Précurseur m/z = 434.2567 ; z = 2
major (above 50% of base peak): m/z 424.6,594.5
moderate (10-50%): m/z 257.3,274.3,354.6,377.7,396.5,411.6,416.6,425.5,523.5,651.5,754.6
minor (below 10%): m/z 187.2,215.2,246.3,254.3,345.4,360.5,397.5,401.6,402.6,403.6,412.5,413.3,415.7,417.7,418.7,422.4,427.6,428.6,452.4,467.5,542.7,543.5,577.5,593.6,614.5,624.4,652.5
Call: IC[Carbamidomethyl]AVGITK[Label:13C(6)], 99%
Mods: carbamidomethylation on C2 and a heavy SILAC label on K8
Share of listed intensity explained: 42%
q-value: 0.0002
Protein: Exportin-2 (CSE1L, P55060)
Peak assignments: 254.3 -> y2 +TK[Label:13C(6)] | 523.5 -> y5 +VGI | 594.5 -> y6 +A | 754.6 -> y7 +C[Carbamidomethyl] | 377.7 -> y7²⁺ | 274.3 -> b2 +IC[Carbamidomethyl] | 345.4 -> b3 +A | 614.5 -> b6 +VGI | 577.5 -> y6-NH3 | 257.3 -> b2-NH3 | 246.3 -> a2

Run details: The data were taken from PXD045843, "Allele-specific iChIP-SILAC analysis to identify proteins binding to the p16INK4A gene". Species of origin: Homo sapiens. Experimental condition: strain: HCT116; material: cells; treatment: anti-FLAG immunoprecipitation (iChIP of p16INK4A locus). The protease used was trypsin. Instrument used: LTQ Orbitrap Velos. Fragmentation used: CID. Fragment m/z values are accurate only to about 0.5.